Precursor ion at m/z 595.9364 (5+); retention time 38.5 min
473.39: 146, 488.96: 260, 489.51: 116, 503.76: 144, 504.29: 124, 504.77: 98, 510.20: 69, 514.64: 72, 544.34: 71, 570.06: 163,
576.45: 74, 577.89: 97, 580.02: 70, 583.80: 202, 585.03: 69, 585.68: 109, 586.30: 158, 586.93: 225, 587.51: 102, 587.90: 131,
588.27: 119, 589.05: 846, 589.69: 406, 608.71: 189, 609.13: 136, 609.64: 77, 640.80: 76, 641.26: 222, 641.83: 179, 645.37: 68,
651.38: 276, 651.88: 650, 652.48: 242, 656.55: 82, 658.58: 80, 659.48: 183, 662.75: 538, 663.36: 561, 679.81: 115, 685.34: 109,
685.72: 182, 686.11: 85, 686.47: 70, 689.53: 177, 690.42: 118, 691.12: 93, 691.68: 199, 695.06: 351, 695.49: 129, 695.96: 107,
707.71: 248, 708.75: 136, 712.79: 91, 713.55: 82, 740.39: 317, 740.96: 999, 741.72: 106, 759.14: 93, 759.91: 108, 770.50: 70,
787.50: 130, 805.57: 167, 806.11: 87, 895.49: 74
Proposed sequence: QAESERPILPANQKLITLSVQDAPTKK
Confidence: 90%
Next best: none
Modified residues: none
Monoisotopic mass: 2974.6451 Da
Precursor mass error: +0.2 ppm
Matched intensity: 7%
From protein: Microprocessor complex subunit DGCR8 (DGCR8, Q8WYQ5)
Organism: Homo sapiens
Explained peaks: y(4) at 473.39; y(5) at 544.34; y(6) at 659.48; y(13)++ at 707.71; y(7) at 787.50

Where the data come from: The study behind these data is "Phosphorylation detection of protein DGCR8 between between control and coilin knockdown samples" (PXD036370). Biological source: Homo sapiens. Experimental condition: material: DGCR8 protein gel band; genotype: control; extract: in-gel tryptic digest. Proteins were proteolysed with trypsin. Which instrument and fragmentation? Orbitrap Fusion and CID. Fragment m/z values are accurate only to about 0.5.